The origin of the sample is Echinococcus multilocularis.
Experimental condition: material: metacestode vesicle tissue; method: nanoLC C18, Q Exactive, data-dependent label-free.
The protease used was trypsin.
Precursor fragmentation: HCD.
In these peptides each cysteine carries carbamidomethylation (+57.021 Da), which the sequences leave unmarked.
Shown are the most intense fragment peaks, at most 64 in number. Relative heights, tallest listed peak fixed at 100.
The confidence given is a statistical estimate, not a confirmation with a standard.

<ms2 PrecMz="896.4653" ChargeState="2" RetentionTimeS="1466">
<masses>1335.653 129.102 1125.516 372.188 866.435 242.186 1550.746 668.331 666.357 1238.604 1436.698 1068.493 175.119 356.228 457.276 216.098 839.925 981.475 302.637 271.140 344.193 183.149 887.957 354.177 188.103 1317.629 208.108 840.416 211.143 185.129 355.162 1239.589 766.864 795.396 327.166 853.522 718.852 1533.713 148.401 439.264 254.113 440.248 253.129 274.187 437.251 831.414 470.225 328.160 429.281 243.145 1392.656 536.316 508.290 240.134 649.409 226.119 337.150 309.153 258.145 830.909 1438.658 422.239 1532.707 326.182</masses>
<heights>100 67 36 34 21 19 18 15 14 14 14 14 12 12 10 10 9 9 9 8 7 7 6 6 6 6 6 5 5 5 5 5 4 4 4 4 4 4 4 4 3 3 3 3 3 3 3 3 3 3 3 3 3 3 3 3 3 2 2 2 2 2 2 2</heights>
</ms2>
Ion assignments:
y1	175.119
y2	274.187
y3	437.251
y4	508.290
y6	666.357
y7	795.396
y8	866.435
y9	981.475
y10	1068.493
y11	1125.516
y12	1238.604
y13	1335.653
y13++	668.331
y14	1436.698
y14++	718.852
y15	1550.746
y16++	839.925
b2	242.186
b3	356.228
b4	457.276
y13-H2O	1317.629
y15-NH3	1533.713
y15-H2O++	766.864
y16-H2O++	830.909
y16-NH3++	831.414
b4-H2O	439.264
b4-NH3	440.248
b5-H2O	536.316
b6-H2O	649.409
a4	429.281
precursor-NH3++	887.957
internal-PL-CO	183.149
internal-NT-CO	188.103
internal-PL	211.143
internal-NT	216.098
internal-LGS-H2O	240.134
internal-KN	243.145
internal-LGS	258.145
internal-KNT-H2O	326.182
internal-KNT	344.193
internal-PLGSD	470.225
Match: IKNTPLGSDAESAAYVR
Estimated confidence: secure
Formula: C77H126N22O27; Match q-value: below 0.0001